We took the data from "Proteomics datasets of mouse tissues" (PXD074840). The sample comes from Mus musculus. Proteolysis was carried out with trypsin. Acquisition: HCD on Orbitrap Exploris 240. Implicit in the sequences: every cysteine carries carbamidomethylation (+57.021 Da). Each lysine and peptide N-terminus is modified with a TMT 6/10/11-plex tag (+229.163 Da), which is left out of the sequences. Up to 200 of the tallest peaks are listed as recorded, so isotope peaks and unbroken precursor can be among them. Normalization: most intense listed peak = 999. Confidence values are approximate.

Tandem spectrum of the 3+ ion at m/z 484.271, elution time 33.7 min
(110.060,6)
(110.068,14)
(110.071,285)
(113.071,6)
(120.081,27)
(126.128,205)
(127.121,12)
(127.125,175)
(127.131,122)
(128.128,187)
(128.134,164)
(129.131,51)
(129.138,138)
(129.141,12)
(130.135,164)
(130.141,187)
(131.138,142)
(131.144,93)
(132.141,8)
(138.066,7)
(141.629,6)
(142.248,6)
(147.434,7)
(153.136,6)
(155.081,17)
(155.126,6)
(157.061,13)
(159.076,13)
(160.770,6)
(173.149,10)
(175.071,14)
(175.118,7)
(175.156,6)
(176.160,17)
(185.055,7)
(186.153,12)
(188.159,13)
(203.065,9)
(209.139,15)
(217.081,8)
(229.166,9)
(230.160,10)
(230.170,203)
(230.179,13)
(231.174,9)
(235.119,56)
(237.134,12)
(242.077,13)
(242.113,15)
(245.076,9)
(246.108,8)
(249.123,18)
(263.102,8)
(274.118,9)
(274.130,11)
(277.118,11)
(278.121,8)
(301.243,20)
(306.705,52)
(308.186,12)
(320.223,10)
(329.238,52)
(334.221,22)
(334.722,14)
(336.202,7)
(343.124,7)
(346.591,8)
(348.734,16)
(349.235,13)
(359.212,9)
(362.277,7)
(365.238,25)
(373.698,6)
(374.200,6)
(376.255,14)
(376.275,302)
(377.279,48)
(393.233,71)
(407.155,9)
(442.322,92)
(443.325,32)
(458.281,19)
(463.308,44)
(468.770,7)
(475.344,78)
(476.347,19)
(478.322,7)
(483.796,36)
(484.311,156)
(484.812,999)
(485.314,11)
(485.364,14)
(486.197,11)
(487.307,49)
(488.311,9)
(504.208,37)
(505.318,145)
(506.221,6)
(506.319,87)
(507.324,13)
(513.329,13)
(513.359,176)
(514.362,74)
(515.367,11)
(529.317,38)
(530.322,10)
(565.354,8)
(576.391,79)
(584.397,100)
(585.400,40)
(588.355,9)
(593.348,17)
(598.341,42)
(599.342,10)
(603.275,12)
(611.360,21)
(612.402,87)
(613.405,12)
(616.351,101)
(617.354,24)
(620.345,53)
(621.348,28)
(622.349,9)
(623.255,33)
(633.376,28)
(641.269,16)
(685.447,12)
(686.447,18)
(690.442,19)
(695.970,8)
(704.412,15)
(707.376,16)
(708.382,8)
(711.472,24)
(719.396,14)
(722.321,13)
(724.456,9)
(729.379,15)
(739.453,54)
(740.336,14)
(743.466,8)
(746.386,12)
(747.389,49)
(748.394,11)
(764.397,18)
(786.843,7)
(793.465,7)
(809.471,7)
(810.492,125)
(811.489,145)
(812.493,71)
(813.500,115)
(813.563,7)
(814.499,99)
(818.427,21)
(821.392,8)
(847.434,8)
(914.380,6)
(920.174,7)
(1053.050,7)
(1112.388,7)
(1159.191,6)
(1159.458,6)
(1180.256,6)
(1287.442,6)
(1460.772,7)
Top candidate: EVASMAQEK (0.99)
Modifications: only the fixed ones
Explained intensity: 40%
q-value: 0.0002
Taxon: Mus musculus
Precursor neutral mass: 1449.791 Da
Order not shown by the fragments: none
Peak labels: {"126.13": "reporter ion", "127.12": "reporter ion", "127.13": "reporter ion", "127.13": "reporter ion", "128.13": "reporter ion", "128.13": "reporter ion", "129.13": "reporter ion", "129.14": "reporter ion", "129.14": "reporter ion", "130.14": "reporter ion", "130.14": "reporter ion", "131.14": "reporter ion", "131.14": "reporter ion", "132.14": "reporter ion M+1", "230.17": "intact tag", "231.17": "intact tag M+1", "308.19": "y3-H2O^2", "359.21": "b1", "376.28": "y1", "377.28": "y1 M+1", "458.28": "b2", "487.31": "y2-H2O", "488.31": "y2-H2O M+1", "505.32": "y2", "506.32": "y2 M+1", "507.32": "y2 M+2", "529.32": "b3", "530.32": "b3 M+1", "588.36": "a4", "598.34": "b4-H2O", "599.34": "b4-H2O M+1", "616.35": "b4", "617.35": "b4 M+1", "633.38": "y3", "704.41": "y4", "719.40": "a5", "729.38": "b5-H2O", "747.39": "b5", "748.39": "b5 M+1", "818.43": "b6"}
Apparently also in the isolation window: VIAATGSDEK (3+, m/z 483.62): b2 442.32, b3 513.36, b4 584.40, y3 620.35, b5 685.45, y4 707.38, y5 764.40